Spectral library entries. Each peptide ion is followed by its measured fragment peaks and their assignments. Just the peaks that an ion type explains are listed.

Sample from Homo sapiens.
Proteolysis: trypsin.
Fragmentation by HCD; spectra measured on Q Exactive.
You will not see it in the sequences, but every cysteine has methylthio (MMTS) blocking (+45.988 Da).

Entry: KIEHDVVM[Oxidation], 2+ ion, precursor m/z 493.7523
72.0813/502 "immonium V"|84.0813/435 "immonium K-17"|86.0970/103 "immonium L/I"|
102.0553/37 "immonium E"|110.0717/214 "immonium H"|166.0531/1000 "y1"|
201.1235/172 "y2-64"|215.1031/29 "int. DV"|253.0921/55 "int. HD"|
265.1212/231 "y2"|267.1078/42 "int. EH"|303.6476/86 "b5-17(2+)"|
312.1615/52 "b5(2+)"|361.6968/42 "b6(2+)"|364.1231/40 "int. EHD-18"|
382.1344/109 "int. EHD"|451.2265/45 "int. HDVV"|481.2031/46 "int. EHDV"|
508.2860/36 "b4"|606.2832/46 "b5-17"|623.3139/140 "b5"|
694.3860/35 "a6"|722.3804/121 "b6"
Match confidence: 98%

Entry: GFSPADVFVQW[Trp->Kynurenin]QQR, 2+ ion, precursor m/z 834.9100
120.0810/224 "immonium F"|141.1025/145 "int. PA-28"|157.0974/58 "int. SP-28"|
158.0925/24 "y1-17"|167.0824/29 "int. SP-18"|169.0973/162 "int. PA"|
175.1192/179 "y1"|177.1019/323 "a2"|185.0917/123 "int. SP"|
205.0966/172 "b2"|238.1184/98 "int. SPA-18"|256.1287/86 "int. SPA"|
274.1172/29 "b3-18"|284.1243/886 "int. PAD"|286.1518/37 "y2-17"|
292.1294/41 "b3"|303.1777/97 "y2"|319.1409/36 "int. QW[Trp->Kynurenin]"|
362.1708/29 "int. DVF"|371.1561/210 "int. SPAD"|383.1927/203 "int. PADV"|
414.2102/48 "y3-17"|431.2387/56 "y3"|447.2003/30 "int. QW[Trp->Kynurenin]Q"|
604.2839/213 "y4-17"|621.3124/317 "y4"|732.3489/111 "y5-17"|
749.3693/545 "y5"|848.4395/547 "y6"|995.5025/1000 "y7"|
1094.5779/304 "y8"|1209.5990/270 "y9"|1210.5939/284 "y9+i"|
1280.6332/192 "y10"|1377.6874/162 "y11"
Match confidence: 90%

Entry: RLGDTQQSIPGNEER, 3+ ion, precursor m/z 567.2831
155.0817/35 "int. PG"|158.0926/16 "y1-17"|175.1188/125 "y1"|
269.1238/46 "int. PGN"|304.1616/101 "y2"|327.1724/41 "b6-18(2+)"|
351.1641/130 "y6(2+)"|398.1669/47 "int. PGNE"|425.2144/17 "b4-17"|
434.7191/75 "b8-18(2+)"|442.2405/186 "b4"|443.7220/20 "b8(2+)"|
525.2783/68 "b5-18"|527.2129/15 "int. PGNEE"|530.2179/15 "y4-17"|
543.2885/129 "b5"|547.2496/18 "y4"|604.2675/128 "y5"|
643.3533/51 "a6"|671.3466/208 "b6"|684.2934/67 "y6-17"|
689.8387/13 "b13-18(2+)"|701.3212/1000 "y6"|799.4061/40 "b7"|
814.3998/58 "y7"|868.4268/227 "b8-18"|886.4365/135 "b8"|
901.4371/43 "y8"
Match confidence: 99%

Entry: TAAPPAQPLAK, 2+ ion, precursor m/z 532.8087
74.0607/132 "a1"|84.0447/355 "immonium Q-17"|84.0813/441 "immonium K-17"|
86.0966/158 "immonium L/I"|101.0714/227 "immonium Q"|129.1021/499 "y1-18"|
130.0862/363 "y1-17"|141.1021/351 "int. AP-28"|145.0970/606 "a2"|
147.1127/662 "y1"|169.0968/190 "int. AP"|173.0919/1000 "b2"|
195.1130/94 "int. PP"|218.1496/125 "y2"|244.1287/151 "b3"|
266.1496/47 "int. APP"|282.1801/107 "int. PLA"|297.1550/159 "int. PAQ"|
362.7180/267 "y7(2+)"|394.2090/209 "int. PPAQ"|411.2463/426 "y8(2+)"|
428.2862/435 "y4"|539.3165/40 "y5-17"|578.3246/47 "int. PAQPLA"|
627.3760/50 "y6"|724.4359/559 "y7"|821.4832/198 "y8"
Match confidence: 99%